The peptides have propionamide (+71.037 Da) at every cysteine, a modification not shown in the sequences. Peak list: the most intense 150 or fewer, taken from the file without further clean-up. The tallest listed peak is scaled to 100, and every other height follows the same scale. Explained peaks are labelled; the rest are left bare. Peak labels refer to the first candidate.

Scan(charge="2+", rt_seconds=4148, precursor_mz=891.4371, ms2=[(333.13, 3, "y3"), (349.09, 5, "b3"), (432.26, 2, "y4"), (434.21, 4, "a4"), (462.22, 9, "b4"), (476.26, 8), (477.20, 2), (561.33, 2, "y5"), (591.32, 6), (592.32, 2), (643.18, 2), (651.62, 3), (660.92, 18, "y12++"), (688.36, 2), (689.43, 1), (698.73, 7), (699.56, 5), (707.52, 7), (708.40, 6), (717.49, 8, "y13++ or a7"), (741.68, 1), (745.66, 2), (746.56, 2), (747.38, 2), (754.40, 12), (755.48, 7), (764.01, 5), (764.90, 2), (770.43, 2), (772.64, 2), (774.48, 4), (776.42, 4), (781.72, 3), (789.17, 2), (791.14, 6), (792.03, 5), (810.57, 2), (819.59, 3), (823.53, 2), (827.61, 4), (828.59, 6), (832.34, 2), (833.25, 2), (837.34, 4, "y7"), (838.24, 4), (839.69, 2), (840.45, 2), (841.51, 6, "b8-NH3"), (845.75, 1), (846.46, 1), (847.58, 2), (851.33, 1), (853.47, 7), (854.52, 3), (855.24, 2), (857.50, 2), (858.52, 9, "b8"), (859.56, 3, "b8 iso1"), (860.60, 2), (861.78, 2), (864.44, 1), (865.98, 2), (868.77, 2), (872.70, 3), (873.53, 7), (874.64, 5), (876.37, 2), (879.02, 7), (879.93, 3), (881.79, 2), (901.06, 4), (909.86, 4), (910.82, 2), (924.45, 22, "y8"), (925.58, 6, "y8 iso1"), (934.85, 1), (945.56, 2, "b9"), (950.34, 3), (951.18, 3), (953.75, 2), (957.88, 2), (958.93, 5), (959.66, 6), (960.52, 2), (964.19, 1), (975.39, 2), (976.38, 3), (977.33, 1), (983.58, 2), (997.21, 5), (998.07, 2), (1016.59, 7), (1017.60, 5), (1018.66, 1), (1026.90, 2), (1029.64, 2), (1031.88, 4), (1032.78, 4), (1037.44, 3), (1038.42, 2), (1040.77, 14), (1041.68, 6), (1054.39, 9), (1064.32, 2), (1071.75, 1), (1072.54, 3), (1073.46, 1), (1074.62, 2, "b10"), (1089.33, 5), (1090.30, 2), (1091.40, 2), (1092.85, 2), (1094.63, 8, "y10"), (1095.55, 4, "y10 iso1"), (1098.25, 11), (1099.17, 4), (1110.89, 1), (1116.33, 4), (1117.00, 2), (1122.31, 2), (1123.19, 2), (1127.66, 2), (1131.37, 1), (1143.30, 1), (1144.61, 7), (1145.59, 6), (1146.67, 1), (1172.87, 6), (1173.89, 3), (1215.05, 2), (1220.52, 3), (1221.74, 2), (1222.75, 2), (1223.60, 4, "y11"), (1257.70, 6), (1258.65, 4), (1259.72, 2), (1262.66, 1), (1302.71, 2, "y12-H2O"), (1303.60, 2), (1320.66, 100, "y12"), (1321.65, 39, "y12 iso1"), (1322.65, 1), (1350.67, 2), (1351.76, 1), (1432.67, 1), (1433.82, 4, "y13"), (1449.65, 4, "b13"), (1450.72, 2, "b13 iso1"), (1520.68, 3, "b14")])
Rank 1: SFNLPEGLSEFEVASR (99%)
Elemental formula: C79H120N20O27
Calculated mass: 1780.8632 Da
Precursor error: -2.0 ppm
Intensity explained: 40%
Backbone bonds with an ion: 11 of 15

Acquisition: Conditions of this sample: run type: fraction series; organism: Methanosaeta and Candidatus Velamenicoccus archaeovorus (enrichment culture); material: cells; medium: methanogenic medium with limonene as carbon source; extract: 10 000 S pellet (10kS cells); fraction: gel slice 02. The proteins underwent trypsin digestion. Run on LTQ Orbitrap Velos, fragmented with CID. Fragments were measured at unit resolution, so match them within 0.5 m/z.